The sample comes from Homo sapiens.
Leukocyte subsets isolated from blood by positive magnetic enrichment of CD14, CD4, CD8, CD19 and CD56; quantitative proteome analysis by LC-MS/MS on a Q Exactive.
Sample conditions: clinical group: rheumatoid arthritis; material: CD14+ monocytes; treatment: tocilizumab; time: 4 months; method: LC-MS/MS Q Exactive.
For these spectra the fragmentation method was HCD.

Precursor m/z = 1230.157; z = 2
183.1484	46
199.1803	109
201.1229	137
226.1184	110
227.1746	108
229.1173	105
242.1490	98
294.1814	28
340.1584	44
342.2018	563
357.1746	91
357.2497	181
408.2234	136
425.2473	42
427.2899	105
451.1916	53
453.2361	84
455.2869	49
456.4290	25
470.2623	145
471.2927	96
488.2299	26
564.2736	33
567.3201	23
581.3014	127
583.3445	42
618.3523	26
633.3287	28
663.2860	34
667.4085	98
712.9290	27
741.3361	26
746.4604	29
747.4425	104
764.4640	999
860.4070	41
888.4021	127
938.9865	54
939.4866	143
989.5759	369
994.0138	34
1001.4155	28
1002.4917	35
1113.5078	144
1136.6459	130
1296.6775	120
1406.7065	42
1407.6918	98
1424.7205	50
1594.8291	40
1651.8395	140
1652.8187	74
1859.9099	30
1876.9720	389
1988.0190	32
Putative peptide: ILDIQPQGGLQC[+57.0215]FPQPPVNPLK
Probability: 0.99
Competing matches: none
Formula: C112H179N29O31S
Theoretical neutral mass: 2458.3043 Da
Matched intensity: 80%
Backbone bonds with an ion: 14 of 21
Source protein: Integrin alpha-IIb (ITGA2B, P08514)
Protein positions: 846-867
Species: Homo sapiens
Fragment assignments:
183.1484	46 (none)
199.1803	109 (a_2)
201.1229	137 (int. LD-CO)
226.1184	110 (int. QP)
227.1746	108 (b_2)
229.1173	105 (int. LD)
242.1490	98 (int. IQ)
294.1814	28 (int. PPV)
340.1584	44 (int. PQGG)
342.2018	563 (b_3)
357.1746	91 (int. DIQ)
357.2497	181 (y_3)
408.2234	136 (int. PPVN)
425.2473	42 (none)
427.2899	105 (a_4)
451.1916	53 (none)
453.2361	84 (none)
455.2869	49 (b_4)
456.4290	25 (none)
470.2623	145 (int. LDIQ)
471.2927	96 (y_4)
488.2299	26 (none)
564.2736	33 (none)
567.3201	23 (none)
581.3014	127 (int. PQGGLQ)
583.3445	42 (b_5)
618.3523	26 (none)
633.3287	28 (none)
663.2860	34 (none)
667.4085	98 (y_6)
712.9290	27 (none)
741.3361	26 (none)
746.4604	29 (none)
747.4425	104 (y_7-NH3)
764.4640	999 (y_7)
860.4070	41 (none)
888.4021	127 (none)
938.9865	54 (y_17++)
939.4866	143 (none)
989.5759	369 (y_9)
994.0138	34 (none)
1001.4155	28 (none)
1002.4917	35 (none)
1113.5078	144 (none)
1136.6459	130 (y_10)
1296.6775	120 (y_11)
1406.7065	42 (none)
1407.6918	98 (y_12-NH3)
1424.7205	50 (y_12)
1594.8291	40 (y_14)
1651.8395	140 (y_15)
1652.8187	74 (none)
1859.9099	30 (none)
1876.9720	389 (y_17)
1988.0190	32 (y_18-NH3)